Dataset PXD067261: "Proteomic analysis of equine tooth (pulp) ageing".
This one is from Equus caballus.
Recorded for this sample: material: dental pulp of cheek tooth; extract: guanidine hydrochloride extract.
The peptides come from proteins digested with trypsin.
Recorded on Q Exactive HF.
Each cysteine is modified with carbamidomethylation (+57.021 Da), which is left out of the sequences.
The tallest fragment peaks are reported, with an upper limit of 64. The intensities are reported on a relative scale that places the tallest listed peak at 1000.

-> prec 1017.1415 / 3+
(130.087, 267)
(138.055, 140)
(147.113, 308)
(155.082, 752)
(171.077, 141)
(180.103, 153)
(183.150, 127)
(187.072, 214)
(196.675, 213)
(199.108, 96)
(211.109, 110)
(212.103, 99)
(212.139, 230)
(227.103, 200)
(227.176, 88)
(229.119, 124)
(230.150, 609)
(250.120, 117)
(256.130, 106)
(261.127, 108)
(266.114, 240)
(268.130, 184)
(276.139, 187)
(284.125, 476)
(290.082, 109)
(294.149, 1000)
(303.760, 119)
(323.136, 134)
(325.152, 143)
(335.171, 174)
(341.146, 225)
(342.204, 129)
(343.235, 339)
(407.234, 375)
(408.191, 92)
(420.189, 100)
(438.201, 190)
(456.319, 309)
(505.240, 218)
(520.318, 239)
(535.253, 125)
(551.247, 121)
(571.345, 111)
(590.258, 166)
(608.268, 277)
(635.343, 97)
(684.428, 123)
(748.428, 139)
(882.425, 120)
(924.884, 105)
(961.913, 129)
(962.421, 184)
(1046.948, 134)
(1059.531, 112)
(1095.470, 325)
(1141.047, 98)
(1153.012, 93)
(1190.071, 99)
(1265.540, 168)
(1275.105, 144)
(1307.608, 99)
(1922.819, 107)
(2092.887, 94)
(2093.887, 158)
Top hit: GPEGPP(+15.99)GPP(+15.99)GPPGRP(+15.99)EMDECEILDIIM(+15.99)K, outside chance; else GPEGPP(+15.99)GP(+15.99)P(+15.99)GPPGRPEMDECEILDIIM(+15.99)K, outside chance
The doubt is over which residue is modified.
Precursor neutral mass: 3048.403 Da
Assignments (best match): 294.149: y2; 155.082: b2; 230.150: y2-CH4SO; 284.125: b3; 407.234: y3; 343.235: y3-CH4SO; 456.319: y4-CH4SO; 147.113: y1; 608.268: b7; 130.087: y1-NH3; 266.114: b3-H2O; 520.318: y4; 341.146: b4; 187.072: int(EG); 227.103: int(PE); 438.201: b5; 276.139: y2-H2O; 268.130: int(GPP(+15.99)); 1265.540: b24 2+; 590.258: b7-H2O; 325.152: int(GPP(+15.99)G); 171.077: int(P(+15.99)G); 748.428: y6; 323.136: b4-H2O; 342.204: int(ILD); 535.253: int(PP(+15.99)GPP(+15.99)G); 229.119: int(LD); 684.428: y6-CH4SO; 551.247: b6; 571.345: y5-CH4SO; 211.109: int(PP(+15.99)); 290.082: int(EC); 261.127: int(IM(+15.99)); 256.130: a3; 420.189: b5-H2O; 635.343: y5; 199.108: int(PE-CO); 227.176: int(IL)